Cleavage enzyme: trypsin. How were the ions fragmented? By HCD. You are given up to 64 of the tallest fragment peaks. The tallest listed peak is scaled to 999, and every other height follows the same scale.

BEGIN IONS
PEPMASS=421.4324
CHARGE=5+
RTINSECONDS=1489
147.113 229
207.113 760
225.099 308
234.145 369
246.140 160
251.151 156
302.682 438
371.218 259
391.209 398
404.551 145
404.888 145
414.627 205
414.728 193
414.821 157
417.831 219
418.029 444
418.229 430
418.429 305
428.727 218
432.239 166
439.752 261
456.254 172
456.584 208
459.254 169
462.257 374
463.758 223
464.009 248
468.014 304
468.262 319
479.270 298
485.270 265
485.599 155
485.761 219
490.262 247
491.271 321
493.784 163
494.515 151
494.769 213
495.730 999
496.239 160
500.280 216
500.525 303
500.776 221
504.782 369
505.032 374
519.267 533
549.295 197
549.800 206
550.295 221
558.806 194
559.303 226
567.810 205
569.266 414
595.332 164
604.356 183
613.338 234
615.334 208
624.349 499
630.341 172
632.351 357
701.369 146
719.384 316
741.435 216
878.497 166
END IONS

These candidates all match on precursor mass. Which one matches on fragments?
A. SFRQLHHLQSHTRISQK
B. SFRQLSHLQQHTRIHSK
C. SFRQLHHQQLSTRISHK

B (SFRQLSHLQQHTRIHSK). Matching the b and y ions to the spectrum gives 5 for A, 17 for B and 7 for C.

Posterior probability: 99%
Annotated peaks: y1 at 147.113, a2 at 207.113, int(SH) at 225.099, y2 at 234.145, int(HL) at 251.151, y6(2+) at 371.218, b3 at 391.209, p-18(5+) at 417.831, p-17(5+) at 418.029, p-17(5+) iso1 at 418.229, p-17(5+) iso2 at 418.429, b7(2+) at 428.727, y7(2+) at 439.752, y11(3+) at 462.257, b8(2+) at 485.270, y12(3+) at 491.271, b4 at 519.267, b9(2+) at 549.295, b9(2+) iso1 at 549.800, y9-18(2+) at 558.806, y9-18(2+) iso1 at 559.303, y9(2+) at 567.810, a5 at 604.356, y10(2+) at 624.349, b5 at 632.351, b6-18 at 701.369, b6 at 719.384, y6 at 741.435, y7 at 878.497